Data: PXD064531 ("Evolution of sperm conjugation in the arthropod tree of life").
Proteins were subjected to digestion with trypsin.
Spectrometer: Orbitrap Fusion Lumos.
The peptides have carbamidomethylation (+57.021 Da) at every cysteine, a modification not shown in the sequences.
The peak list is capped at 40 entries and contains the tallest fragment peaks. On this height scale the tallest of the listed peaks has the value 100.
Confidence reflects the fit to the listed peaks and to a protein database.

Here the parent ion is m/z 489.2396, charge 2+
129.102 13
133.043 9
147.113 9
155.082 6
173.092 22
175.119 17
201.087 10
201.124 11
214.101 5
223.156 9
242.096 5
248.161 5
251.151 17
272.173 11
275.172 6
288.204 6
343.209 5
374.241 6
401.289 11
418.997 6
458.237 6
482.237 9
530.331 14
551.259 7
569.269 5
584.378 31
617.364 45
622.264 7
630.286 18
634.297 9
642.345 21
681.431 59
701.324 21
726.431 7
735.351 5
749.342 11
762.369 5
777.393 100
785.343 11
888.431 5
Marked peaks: 175.119 (y1); 288.204 (y2); 401.289 (y3); 530.331 (y4); 617.364 (y5); 777.393 (y6); 201.087 (b2); 888.431 (y7-18); 173.092 (a2); 133.043 (C(cam) immonium)
Candidate peptides:
#1 AECSELLR, 0.99
Monoisotopic mass: 976.4648 Da | Precursor error: -0.1 ppm | Cleavages seen: 6 of 7 | Source protein: DUF4200 domain-containing protein (g.14110, A0A1B6FHF4) | Stretches of unproven order: A1-E2
Probably mixed in: HLSSGSTDPPLVAGK, charge 3, m/z 489.26; its peaks: 147.113 (y1); 251.151 (b2); 275.172 (y3); 374.241 (y4); 482.237 (b5); 569.269 (b6); 584.378 (y6); 681.431 (y7); 785.343 (b8)